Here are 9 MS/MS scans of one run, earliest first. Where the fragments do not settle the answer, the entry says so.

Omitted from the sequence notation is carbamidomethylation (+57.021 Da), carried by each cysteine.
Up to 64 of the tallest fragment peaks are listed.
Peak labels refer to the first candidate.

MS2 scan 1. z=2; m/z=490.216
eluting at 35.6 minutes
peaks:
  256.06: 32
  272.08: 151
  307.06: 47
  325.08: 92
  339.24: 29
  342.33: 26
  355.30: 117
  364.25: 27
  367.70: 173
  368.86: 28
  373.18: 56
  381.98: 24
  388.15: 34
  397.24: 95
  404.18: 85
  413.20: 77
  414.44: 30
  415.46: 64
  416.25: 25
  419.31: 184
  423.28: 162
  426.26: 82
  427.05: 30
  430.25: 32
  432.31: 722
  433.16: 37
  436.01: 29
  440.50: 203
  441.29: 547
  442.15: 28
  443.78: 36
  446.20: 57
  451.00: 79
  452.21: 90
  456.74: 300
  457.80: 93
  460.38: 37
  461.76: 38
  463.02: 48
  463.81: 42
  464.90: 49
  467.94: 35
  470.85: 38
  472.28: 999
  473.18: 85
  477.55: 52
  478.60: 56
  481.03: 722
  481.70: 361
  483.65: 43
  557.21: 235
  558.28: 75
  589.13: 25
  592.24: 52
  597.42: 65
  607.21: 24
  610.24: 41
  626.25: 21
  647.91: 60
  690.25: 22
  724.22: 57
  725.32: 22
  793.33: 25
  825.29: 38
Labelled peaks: 272.08 = y2 +PR, 373.18 = y3 +T, 557.21 = y5 +PS, 724.22 = y6 +S[Phospho], 825.29 = y7 +T, 256.06 = b3 +GPT, 423.28 = b4 +S[Phospho], 607.21 = b6 +PS, 626.25 = y6-H3PO4, 404.18 = y7-H2O++, 325.08 = b4-H3PO4, 589.13 = b6-H2O, 610.24 = b7-H3PO4, 690.25 = b7-H2O, 441.29 = precursor-H3PO4++, 481.03 = precursor-H2O++, 558.28 = y5 iso1, 725.32 = y6 iso1
Possible sequences:
  GPTS[Phospho]PSTPR (prob. 0.95)
PTMs: phosphorylation on S4; Calculated monoisotopic mass: 978.4172 Da; Explained intensity: 33%; Bonds covered: 5 of 8

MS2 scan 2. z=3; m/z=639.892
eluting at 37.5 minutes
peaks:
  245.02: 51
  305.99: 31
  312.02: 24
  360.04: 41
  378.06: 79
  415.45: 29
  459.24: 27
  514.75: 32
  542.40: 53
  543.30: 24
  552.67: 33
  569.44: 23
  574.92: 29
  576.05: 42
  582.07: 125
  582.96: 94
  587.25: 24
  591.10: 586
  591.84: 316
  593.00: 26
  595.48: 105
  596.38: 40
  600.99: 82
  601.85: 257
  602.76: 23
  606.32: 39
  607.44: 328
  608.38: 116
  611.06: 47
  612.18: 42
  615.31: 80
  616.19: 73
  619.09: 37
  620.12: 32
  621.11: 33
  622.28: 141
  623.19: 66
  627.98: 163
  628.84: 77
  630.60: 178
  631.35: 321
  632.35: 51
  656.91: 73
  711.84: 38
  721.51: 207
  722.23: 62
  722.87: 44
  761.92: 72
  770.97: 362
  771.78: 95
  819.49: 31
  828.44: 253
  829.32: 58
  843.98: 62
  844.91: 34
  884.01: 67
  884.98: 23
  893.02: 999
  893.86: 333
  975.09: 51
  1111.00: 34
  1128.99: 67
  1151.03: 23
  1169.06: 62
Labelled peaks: 378.06 = y3 +DED, 606.32 = y5 +EV, 591.84 = b13++, 656.91 = b14++ +E, 721.51 = b15++ +E, 770.97 = b16++ +V, 828.44 = b17++ +D, 893.02 = b18++ +E, 459.24 = y4-H2O, 514.75 = b12-H3PO4++, 607.44 = precursor-H3PO4+++
Possible sequences:
  RGGGSGGGDES[Phospho]EGEEVDED (prob. 0.80)
  RGGGS[Phospho]GGGDESEGEEVDED (prob. 0.10)
The fragments leave the site open.

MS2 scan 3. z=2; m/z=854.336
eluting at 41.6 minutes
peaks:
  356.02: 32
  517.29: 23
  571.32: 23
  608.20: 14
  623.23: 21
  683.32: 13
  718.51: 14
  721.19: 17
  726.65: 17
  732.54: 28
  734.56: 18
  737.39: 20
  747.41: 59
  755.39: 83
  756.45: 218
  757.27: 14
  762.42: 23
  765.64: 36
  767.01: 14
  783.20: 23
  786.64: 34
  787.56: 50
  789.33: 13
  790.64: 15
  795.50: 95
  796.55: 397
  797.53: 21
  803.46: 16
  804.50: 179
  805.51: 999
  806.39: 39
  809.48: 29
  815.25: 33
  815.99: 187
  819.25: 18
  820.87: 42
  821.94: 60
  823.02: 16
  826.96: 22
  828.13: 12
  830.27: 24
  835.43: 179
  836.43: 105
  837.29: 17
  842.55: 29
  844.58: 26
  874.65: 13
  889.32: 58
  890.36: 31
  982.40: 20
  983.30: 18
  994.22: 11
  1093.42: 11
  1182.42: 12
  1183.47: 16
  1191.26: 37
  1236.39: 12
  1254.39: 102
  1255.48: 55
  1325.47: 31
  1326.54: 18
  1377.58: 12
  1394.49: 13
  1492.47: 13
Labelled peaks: 517.29 = y4, 889.32 = y7 +PCD, 1254.39 = y10 +PTS[Phospho], 1325.47 = y11 +A, 1191.26 = b10, 1394.49 = y12-H3PO4, 356.02 = b4-H3PO4, 721.19 = b7-H3PO4, 1093.42 = b10-H3PO4, 805.51 = precursor-H3PO4++, 890.36 = y7 iso1, 1255.48 = y10 iso1, 1326.54 = y11 iso1
Possible sequences:
  SKS[Phospho]APTS[Phospho]PCDQELK (prob. 0.55)
  S[Phospho]KSAPTS[Phospho]PCDQELK (prob. 0.25)
  SKS[Phospho]APT[Phospho]SPCDQELK (prob. 0.05)
The fragments leave the site open.

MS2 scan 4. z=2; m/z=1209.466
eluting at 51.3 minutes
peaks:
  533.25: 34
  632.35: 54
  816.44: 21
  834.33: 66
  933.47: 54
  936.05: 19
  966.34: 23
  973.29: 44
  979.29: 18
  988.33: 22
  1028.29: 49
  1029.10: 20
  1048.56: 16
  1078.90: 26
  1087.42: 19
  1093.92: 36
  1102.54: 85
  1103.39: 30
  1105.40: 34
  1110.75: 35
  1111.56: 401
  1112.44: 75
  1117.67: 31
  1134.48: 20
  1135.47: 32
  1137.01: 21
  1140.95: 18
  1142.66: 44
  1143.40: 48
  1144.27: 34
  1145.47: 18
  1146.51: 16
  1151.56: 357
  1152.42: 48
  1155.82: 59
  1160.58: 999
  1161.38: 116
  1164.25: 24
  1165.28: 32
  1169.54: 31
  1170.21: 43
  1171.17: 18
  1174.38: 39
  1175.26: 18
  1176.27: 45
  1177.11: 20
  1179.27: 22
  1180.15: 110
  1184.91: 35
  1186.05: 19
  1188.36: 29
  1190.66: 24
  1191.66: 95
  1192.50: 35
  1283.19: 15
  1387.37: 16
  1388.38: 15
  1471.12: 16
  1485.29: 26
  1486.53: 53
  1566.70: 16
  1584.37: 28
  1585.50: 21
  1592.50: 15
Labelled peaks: 533.25 = y5, 632.35 = y6 +V, 834.33 = y8 +SD, 933.47 = y9 +V, 1048.56 = y10 +D, 1135.47 = y11 +S, 1485.29 = b13, 1584.37 = b14 +V, 1387.37 = b13-H3PO4, 973.29 = b19-H3PO4++, 1160.58 = precursor-H3PO4++, 1388.38 = b13-H3PO4 iso1, 1585.50 = b14 iso1
Possible sequences:
  SCDNAS[Phospho]AKS[Phospho]SDSDVSDVSAISR (prob. 0.20)
  SCDNAS[Phospho]AKSS[Phospho]DSDVSDVSAISR (prob. 0.15)
  SCDNAS[Phospho]AKSSDS[Phospho]DVSDVSAISR (prob. 0.10)
  S[Phospho]CDNASAKS[Phospho]SDSDVSDVSAISR (prob. 0.10)
The fragments leave the site open.

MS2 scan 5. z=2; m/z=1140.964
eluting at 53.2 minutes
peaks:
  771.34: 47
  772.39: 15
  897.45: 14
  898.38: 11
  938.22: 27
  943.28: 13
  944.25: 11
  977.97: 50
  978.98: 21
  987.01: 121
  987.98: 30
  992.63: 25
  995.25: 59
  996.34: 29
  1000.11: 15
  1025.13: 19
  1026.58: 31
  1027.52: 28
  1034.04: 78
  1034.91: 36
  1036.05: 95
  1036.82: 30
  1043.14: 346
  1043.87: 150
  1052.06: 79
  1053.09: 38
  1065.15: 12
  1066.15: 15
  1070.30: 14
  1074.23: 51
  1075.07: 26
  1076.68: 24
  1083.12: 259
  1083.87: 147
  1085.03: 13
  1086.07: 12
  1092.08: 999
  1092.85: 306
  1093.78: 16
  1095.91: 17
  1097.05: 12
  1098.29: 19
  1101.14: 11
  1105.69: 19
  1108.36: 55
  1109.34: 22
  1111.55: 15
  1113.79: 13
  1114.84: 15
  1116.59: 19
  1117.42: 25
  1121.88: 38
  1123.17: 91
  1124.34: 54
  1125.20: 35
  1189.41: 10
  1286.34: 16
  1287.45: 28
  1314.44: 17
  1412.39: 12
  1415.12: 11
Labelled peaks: 771.34 = y6, 995.25 = y8 +GS[Phospho], 1036.05 = y18++, 1043.14 = b10, 987.01 = y18-H3PO4++, 1412.39 = b14-H3PO4, 1092.08 = precursor-H3PO4++, 772.39 = y6 iso1, 996.34 = y8 iso1
Possible sequences:
  LPSS[Phospho]SSEMGSQDGS[Phospho]PLRETR (prob. 0.30)
  LPSSS[Phospho]SEMGSQDGS[Phospho]PLRETR (prob. 0.20)
  LPSSSS[Phospho]EMGSQDGS[Phospho]PLRETR (prob. 0.15)
  LPS[Phospho]SSSEMGSQDGS[Phospho]PLRETR (prob. 0.05)
The fragments leave the site open.

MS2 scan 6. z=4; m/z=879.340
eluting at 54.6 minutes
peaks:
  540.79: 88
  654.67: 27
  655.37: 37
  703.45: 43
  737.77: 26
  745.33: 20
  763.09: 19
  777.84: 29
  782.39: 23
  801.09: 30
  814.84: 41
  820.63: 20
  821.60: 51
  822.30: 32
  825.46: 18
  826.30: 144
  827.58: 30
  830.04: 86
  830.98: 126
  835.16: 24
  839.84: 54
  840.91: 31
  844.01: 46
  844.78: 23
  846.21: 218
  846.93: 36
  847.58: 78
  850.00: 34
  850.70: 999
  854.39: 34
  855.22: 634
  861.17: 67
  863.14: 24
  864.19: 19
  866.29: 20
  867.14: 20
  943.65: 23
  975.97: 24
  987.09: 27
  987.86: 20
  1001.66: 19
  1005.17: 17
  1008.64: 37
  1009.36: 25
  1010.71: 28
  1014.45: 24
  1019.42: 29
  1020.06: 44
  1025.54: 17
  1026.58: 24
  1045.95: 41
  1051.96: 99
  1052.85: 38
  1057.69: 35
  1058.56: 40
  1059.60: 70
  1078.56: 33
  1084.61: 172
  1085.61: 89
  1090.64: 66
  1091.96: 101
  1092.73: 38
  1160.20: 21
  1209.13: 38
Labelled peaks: 540.79 = y9++, 850.70 = b23+++, 1084.61 = b29-H2O+++, 855.22 = precursor-H3PO4++++
Possible sequences:
  EGEAAGGDHETES[Phospho]TS[Phospho]DKETDIDDRYGDLDAR (prob. 0.25)
  EGEAAGGDHET[Phospho]ESTS[Phospho]DKETDIDDRYGDLDAR (prob. 0.15)
  EGEAAGGDHET[Phospho]ES[Phospho]TSDKETDIDDRYGDLDAR (prob. 0.10)
  EGEAAGGDHETES[Phospho]T[Phospho]SDKETDIDDRYGDLDAR (prob. 0.10)
The fragments leave the site open.

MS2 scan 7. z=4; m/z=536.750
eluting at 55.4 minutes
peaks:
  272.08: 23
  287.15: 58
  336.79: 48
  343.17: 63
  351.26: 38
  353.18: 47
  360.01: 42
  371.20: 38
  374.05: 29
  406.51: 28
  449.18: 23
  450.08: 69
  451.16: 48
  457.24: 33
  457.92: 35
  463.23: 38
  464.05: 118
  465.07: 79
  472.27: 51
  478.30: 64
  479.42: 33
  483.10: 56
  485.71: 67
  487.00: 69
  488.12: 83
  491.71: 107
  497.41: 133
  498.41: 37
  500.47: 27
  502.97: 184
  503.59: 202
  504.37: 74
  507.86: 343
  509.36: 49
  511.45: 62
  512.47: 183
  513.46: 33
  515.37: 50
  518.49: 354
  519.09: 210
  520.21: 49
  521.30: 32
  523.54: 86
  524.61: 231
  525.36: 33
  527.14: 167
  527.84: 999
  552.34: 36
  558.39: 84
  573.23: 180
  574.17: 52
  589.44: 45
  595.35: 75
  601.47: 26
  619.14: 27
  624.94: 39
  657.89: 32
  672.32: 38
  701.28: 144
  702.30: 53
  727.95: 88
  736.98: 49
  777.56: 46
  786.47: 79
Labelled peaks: 272.08 = y2 +PR, 343.17 = y3 +A, 472.27 = y4 +E, 573.23 = y5 +T, 672.32 = y6 +V, 491.71 = b14+++, 524.61 = b15+++ +V, 558.39 = b16+++ +T, 502.97 = b10-H3PO4++, 727.95 = b14-H2O++, 512.47 = precursor-H3PO4++++, 574.17 = y5 iso1
Possible sequences:
  HRDGGEALVS[Phospho]PDGTVTEAPR (prob. 0.85)
PTMs: phosphorylation on S10; Calculated monoisotopic mass: 2142.9695 Da; Explained intensity: 21%; Bonds covered: 5 of 19

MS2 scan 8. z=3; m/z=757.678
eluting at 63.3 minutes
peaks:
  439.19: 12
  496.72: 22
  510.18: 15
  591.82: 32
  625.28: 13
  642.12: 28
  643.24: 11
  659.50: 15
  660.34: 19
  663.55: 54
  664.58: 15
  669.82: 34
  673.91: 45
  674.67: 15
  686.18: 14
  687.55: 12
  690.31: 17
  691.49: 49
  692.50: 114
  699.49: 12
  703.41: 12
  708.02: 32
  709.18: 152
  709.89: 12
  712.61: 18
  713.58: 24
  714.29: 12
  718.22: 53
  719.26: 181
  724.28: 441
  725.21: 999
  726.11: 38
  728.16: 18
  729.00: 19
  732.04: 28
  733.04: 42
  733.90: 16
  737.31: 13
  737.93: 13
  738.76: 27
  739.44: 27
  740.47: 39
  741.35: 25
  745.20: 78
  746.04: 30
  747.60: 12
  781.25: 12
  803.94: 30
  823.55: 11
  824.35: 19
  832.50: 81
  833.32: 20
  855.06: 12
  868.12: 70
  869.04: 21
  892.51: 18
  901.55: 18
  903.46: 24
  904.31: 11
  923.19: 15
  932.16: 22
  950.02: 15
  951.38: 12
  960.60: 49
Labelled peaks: 803.94 = y14++, 868.12 = y16++ +AG, 903.46 = y17++ +A, 932.16 = y18++ +G, 960.60 = y19++ +G, 692.50 = b15-H3PO4++, 832.50 = y15++ or b17-H2O++, 725.21 = precursor-H3PO4+++
Possible sequences:
  S[Phospho]PSGGAAGPLLTPS[Phospho]QSLDGSRR (prob. 0.35)
  S[Phospho]PSGGAAGPLLTPSQS[Phospho]LDGSRR (prob. 0.20)
  S[Phospho]PSGGAAGPLLTPSQSLDGS[Phospho]RR (prob. 0.15)
  S[Phospho]PSGGAAGPLLT[Phospho]PSQSLDGSRR (prob. 0.10)
The fragments leave the site open.

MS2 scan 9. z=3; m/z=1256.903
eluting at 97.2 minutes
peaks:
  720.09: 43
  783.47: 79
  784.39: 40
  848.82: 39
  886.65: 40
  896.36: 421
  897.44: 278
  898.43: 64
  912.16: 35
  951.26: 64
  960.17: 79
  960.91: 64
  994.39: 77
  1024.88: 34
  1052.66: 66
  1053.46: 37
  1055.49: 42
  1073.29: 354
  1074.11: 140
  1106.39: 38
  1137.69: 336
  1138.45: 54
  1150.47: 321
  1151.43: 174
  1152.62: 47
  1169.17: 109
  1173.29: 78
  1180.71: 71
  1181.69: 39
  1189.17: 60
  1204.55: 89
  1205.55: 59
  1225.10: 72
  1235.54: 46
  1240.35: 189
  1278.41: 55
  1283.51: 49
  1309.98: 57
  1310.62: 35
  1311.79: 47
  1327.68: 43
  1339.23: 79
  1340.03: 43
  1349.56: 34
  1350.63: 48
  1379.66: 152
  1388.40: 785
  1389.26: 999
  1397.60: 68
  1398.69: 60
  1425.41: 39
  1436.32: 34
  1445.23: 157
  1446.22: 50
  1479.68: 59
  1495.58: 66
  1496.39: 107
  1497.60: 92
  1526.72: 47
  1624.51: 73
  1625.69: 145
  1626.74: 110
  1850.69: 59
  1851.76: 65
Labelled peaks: 886.65 = y8, 1150.47 = y10 +PS[Phospho], 960.17 = y19++, 1073.29 = y21++ +PE, 1137.69 = y22++ +E, 1173.29 = y23++ +A, 1388.40 = y27++, 994.39 = b9, 1204.55 = b11 +PL, 1495.58 = b14 +GYA, 1850.69 = b17 +EPE, 1052.66 = y10-H3PO4, 1180.71 = y12-H3PO4, 1339.23 = y27-H3PO4++, 896.36 = b9-H3PO4, 1106.39 = b11-H3PO4, 1397.60 = b14-H3PO4, 1526.72 = b15-H3PO4, 897.44 = b9-H3PO4 iso1, 1151.43 = y10 iso1, 1181.69 = y12-H3PO4 iso1, 1398.69 = b14-H3PO4 iso1, 1851.76 = b17 iso1
Possible sequences:
  EGS[Phospho]LGDELLPLGYAEPEPQEGASAGAPS[Phospho]PTLELASR (prob. 0.65)
  EGS[Phospho]LGDELLPLGYAEPEPQEGASAGAPSPTLELAS[Phospho]R (prob. 0.15)
The fragments leave the site open.

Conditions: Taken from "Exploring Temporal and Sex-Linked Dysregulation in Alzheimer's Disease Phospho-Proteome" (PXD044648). The sample analysed here came from Mus musculus. Conditions of this sample: material: hippocampus; time: 9 months of age; extract: TiO2-enriched phosphopeptides. The proteins had been digested by trypsin. Data were collected with CID fragmentation on LTQ Orbitrap Elite. Fragment masses are of low resolution, good to about 0.5 m/z.